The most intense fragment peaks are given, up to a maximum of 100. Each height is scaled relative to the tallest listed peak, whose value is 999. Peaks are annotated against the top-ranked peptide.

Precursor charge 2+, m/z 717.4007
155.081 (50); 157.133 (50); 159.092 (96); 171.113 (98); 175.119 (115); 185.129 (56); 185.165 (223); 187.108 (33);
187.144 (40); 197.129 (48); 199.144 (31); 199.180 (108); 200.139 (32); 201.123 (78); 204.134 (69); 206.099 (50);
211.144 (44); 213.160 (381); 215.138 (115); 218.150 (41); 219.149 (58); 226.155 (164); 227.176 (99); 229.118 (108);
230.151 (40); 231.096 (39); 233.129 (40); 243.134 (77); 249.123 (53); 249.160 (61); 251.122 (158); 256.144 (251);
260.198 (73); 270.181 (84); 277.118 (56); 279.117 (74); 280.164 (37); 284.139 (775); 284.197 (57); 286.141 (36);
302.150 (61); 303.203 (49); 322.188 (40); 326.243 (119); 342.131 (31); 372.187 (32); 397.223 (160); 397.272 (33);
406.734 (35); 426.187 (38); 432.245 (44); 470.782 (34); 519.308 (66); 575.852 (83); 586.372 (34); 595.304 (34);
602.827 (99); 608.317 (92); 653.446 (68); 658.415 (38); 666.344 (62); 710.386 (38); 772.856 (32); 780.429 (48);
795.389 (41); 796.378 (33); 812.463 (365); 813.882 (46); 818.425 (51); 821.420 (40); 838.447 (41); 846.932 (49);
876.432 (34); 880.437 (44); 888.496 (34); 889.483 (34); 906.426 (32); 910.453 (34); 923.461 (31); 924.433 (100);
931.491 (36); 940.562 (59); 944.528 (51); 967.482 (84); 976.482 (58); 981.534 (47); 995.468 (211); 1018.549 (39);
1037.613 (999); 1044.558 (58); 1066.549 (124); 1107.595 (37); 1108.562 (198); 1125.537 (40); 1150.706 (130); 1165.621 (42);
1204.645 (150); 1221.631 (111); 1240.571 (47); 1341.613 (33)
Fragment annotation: y2 +GK 204.13, y3 +V 303.20, y4 +E 432.25, y5 +Y 595.30, y6 +A 666.34, y7 +E 795.39, y8 +E 924.43, y9 +A 995.47, y10 +L 1108.56, y11 +I 1221.63, b2 +VL 213.16, b3 +I 326.24, y2-NH3 187.11, y8-H2O 906.43, a2 185.17
Peptide: VLILAEEAYEVGK (near certain, 99%)
PTMs: none
Chemical formula: C66H108N14O21
Calculated mass: 1432.7813 Da
From protein: ATP synthase epsilon chain (atpC, O66903)
Organism: Aquifex aeolicus
Likely interfering peptide: GIVVVEQSTIAYR (2+, m/z 717.90): b2 171.11, y1 175.12, b3 270.18, y6 710.39, y7 838.45, y8 967.48, y9 1066.55, y10 1165.62

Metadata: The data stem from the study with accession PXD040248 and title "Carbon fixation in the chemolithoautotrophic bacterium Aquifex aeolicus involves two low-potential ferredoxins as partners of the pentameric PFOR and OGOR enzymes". Biological source: Aquifex aeolicus. Sample conditions: strain: VF5; material: cells; medium: SME mineral medium with thiosulfate under H2/CO2; time: late exponential phase; extract: total protein extract (5% SDS), S-Trap digestion. Protein cleavage by trypsin. The fragmentation method was HCD, and the measurements were made on Q Exactive.